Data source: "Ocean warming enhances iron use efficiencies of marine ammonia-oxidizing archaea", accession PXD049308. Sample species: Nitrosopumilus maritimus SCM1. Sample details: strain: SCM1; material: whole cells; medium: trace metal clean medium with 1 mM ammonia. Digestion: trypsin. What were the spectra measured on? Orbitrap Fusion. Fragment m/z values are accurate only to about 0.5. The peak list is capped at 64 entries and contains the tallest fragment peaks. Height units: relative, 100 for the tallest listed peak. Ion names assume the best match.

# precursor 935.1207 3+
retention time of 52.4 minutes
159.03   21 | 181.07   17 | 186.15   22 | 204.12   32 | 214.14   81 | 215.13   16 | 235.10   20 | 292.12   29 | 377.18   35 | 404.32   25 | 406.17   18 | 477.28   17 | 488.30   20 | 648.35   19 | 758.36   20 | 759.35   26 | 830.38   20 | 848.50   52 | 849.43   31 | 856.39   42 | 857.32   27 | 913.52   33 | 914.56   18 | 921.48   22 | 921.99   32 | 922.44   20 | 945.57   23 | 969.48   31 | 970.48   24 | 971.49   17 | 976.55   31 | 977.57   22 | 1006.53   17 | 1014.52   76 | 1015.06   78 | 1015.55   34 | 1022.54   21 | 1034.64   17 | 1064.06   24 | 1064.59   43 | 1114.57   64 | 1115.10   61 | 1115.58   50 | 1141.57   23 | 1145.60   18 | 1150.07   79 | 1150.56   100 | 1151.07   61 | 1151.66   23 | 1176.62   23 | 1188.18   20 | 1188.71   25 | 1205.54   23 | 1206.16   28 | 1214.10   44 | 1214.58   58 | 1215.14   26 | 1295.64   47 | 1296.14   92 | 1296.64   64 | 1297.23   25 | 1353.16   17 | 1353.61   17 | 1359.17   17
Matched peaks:
- y2, 204.12
- y4, 404.32
- y6, 648.35
- y8, 848.50
- y9, 976.55
- y17^2+, 921.48
- y18^2+, 1014.52
- y19^2+, 1064.06
- y20^2+, 1114.57
- y21^2+, 1150.07
- y22^2+, 1214.58
- y23^2+, 1295.64
- b2, 214.14
- b3, 377.18
- y8-H2O, 830.38
- b4-NH3, 488.30
- b7-H2O, 758.36
- b7-NH3, 759.35
- b17-H2O^2+, 969.48
- a4, 477.28
- a2 or y2-H2O, 186.15
- y11 or b10, 1176.62
- imm. W, 159.03
- y8 isotope, 849.43
- y9 isotope, 977.57
Top candidate: VNYQATVWTLAENDSLQSIEDTVGK and a sodium ion in place of a proton (+21.982 Da), position not fixed by the fragments - 90%
Protein's organism: Nitrosopumilus maritimus